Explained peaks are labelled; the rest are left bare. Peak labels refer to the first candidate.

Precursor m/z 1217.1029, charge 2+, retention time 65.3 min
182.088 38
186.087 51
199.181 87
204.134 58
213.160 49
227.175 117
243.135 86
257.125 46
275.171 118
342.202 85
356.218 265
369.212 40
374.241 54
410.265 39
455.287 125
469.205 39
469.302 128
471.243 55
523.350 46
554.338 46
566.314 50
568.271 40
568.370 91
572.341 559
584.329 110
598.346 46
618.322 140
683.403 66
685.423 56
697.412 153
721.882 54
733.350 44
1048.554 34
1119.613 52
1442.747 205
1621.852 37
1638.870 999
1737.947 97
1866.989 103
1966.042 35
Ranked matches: no reliable match
Observed mass: 2432.191 Da

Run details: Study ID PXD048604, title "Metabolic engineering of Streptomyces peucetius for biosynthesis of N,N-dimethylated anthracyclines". Source species: Streptomyces peucetius subsp. caesius. The digest was prepared with trypsin. The measurements used Q Exactive HF as the mass spectrometer and HCD for fragmentation.